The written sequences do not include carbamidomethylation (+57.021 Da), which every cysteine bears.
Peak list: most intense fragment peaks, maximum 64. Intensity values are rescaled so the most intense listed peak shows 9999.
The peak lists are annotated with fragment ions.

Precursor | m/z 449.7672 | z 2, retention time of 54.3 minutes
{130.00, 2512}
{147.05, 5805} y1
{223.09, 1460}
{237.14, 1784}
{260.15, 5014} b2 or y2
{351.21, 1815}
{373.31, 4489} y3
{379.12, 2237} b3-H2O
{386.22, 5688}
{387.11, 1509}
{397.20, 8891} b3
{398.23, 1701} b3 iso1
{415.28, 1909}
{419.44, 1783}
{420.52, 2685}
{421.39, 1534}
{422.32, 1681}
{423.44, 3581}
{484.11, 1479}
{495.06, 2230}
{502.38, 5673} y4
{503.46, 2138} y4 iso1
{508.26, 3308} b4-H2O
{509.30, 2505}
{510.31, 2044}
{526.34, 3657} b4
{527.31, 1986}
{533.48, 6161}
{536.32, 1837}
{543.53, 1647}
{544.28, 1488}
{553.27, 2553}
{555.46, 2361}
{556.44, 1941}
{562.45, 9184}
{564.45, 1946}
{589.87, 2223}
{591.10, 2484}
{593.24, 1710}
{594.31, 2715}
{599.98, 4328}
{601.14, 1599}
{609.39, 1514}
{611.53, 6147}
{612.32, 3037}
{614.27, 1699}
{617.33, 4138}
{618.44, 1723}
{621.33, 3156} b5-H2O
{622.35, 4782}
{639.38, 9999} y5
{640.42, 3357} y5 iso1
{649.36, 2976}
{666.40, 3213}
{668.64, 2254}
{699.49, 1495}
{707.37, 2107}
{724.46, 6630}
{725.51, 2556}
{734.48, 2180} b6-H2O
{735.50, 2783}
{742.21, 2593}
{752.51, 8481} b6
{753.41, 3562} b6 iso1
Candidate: KMHELLK
Est. probability: 90%
Other contenders: none
PTMs: none
Chemical formula: C40H71N11O10S
Calculated mass: 897.5106 Da
Share of listed intensity explained: 36%
Bonds covered: 4 of 6
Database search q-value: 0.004
Peptide ends: one end was not made by the enzyme
Order not shown by the fragments: K1-M2

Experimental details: Digestion of the proteins employed trypsin. The instrument was LTQ Orbitrap Velos, and the fragmentation method was CID. The fragment scans are low resolution (about ±0.5 m/z).